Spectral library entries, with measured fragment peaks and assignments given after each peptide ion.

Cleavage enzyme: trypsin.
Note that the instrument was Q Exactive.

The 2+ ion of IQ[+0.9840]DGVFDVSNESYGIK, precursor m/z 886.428
110.072 -- 19, 120.081 -- 39 Imm-F
129.102 -- 100 y1-H2O, 130.087 -- 18 y1-NH3
136.076 -- 35 Imm-Y, 147.113 -- 35 y1
175.119 -- 45, 180.102 -- 61
186.124 -- 22, 197.129 -- 12
215.139 -- 43 a2, 216.098 -- 13
226.119 -- 11, 243.133 -- 39 b2
244.097 -- 13, 244.131 -- 16
244.166 -- 53, 261.127 -- 19
272.124 -- 35 int. DGV, 302.100 -- 20 int. Q[+0.9840]DG
317.218 -- 17 y3, 355.160 -- 18
358.161 -- 17 b3, 401.166 -- 18 int. Q[+0.9840]DGV
415.183 -- 19 b4, 480.286 -- 11 y4
486.257 -- 17, 513.351 -- 22
567.316 -- 22 y5, 676.311 -- 12
810.404 -- 13 y7, 839.384 -- 15
897.433 -- 40 y8, 996.503 -- 25 y9
1053.521 -- 12, 1111.530 -- 32 y10
1258.594 -- 55 y11, 1350.662 -- 12
1399.793 -- 15, 1529.723 -- 12 y14
Reliability: 98%

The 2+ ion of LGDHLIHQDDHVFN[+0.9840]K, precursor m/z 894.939
110.072 -- 56 Imm-H, 129.103 -- 32 y1-H2O
130.087 -- 16 y1-NH3, 138.055 -- 10
147.113 -- 42 y1, 175.119 -- 14
223.155 -- 11 int. HL-CO, 225.099 -- 16 int. DH-CO
226.119 -- 10, 251.150 -- 22 int. HL
253.094 -- 13 int. DH, 262.140 -- 41 y2
395.204 -- 39 a4, 409.208 -- 95 y3
423.198 -- 58 b4, 496.177 -- 10 int. HQDD
508.285 -- 77 a5, 536.284 -- 100 b5
621.371 -- 15 a6, 627.311 -- 17
633.237 -- 10, 641.303 -- 19 b11(2+)
645.337 -- 46 y5, 649.367 -- 58 b6
732.304 -- 18, 760.368 -- 18 y6
786.434 -- 19 b7, 875.387 -- 12 y7
986.426 -- 11 y8-NH3, 994.400 -- 17
1003.437 -- 13, 1029.512 -- 14 b9
1107.488 -- 9, 1122.501 -- 10 y9-H2O
1140.508 -- 57 y9, 1144.537 -- 33 b10
1253.589 -- 37 y10, 1281.595 -- 19 b11
1366.683 -- 11 y11, 1380.666 -- 12 b12
Reliability: 99%